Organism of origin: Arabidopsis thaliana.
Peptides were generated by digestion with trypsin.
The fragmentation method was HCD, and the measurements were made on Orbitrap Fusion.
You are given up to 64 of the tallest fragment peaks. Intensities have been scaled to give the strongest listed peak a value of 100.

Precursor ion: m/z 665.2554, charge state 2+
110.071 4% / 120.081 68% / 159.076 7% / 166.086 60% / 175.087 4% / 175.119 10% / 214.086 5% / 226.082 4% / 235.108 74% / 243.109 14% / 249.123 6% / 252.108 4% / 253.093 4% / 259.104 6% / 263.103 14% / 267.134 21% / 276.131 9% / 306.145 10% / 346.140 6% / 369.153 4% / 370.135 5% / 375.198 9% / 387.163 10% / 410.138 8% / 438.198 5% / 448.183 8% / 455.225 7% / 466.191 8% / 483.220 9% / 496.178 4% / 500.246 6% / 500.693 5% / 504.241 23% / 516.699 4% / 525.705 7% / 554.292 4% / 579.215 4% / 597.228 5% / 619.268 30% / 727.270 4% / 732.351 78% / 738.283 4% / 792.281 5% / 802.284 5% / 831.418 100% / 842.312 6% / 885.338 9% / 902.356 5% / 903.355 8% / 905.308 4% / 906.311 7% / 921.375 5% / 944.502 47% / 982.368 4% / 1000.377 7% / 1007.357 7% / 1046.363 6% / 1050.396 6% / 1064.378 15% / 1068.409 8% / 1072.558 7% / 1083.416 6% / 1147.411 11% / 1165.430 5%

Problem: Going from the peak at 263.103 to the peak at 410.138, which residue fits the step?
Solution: Subtraction gives 147.035, which matches the residue mass of methionine (M) with oxidation (147.035).

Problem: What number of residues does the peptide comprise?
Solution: Residue count: 11.

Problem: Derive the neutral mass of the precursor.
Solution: First m/z − 1.00728, then × 2: 1328.496 Da.

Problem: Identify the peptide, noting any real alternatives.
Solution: DFM[+15.9949]EDHNTGTF (confidence 99%)

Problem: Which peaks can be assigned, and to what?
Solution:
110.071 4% imm(H) / 120.081 68% imm(F) / 159.076 7% ? / 166.086 60% y1 / 175.087 4% ? / 175.119 10% ? / 214.086 5% ? / 226.082 4% ? / 235.108 74% a2 / 243.109 14% ? / 249.123 6% y2-H2O / 252.108 4% ? / 253.093 4% ? / 259.104 6% ? / 263.103 14% b2 / 267.134 21% y2 / 276.131 9% ? / 306.145 10% y3-H2O / 346.140 6% b3-CH4SO / 369.153 4% ? / 370.135 5% ? / 375.198 9% ? / 387.163 10% y7-H2O^2 / 410.138 8% b3 / 438.198 5% ? / 448.183 8% ? / 455.225 7% ? / 466.191 8% ? / 483.220 9% ? / 496.178 4% internal-EDHN / 500.246 6% ? / 500.693 5% ? / 504.241 23% ? / 516.699 4% ? / 525.705 7% ? / 554.292 4% ? / 579.215 4% ? / 597.228 5% ? / 619.268 30% ? / 727.270 4% b6-CH4SO / 732.351 78% ? / 738.283 4% ? / 792.281 5% ? / 802.284 5% ? / 831.418 100% ? / 842.312 6% ? / 885.338 9% ? / 902.356 5% y8-H2O / 903.355 8% y8-NH3 / 905.308 4% b7 / 906.311 7% ? / 921.375 5% ? / 944.502 47% ? / 982.368 4% ? / 1000.377 7% ? / 1007.357 7% ? / 1046.363 6% ? / 1050.396 6% ? / 1064.378 15% ? / 1068.409 8% ? / 1072.558 7% ? / 1083.416 6% ? / 1147.411 11% ? / 1165.430 5% ?

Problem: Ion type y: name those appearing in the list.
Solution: y1 and y2.

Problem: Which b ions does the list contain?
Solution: b2, b3 and b7.

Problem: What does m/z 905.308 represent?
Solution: That's b7 at m/z 905.308, in other words the first 7 residues (DFMEDHN), charge 1+.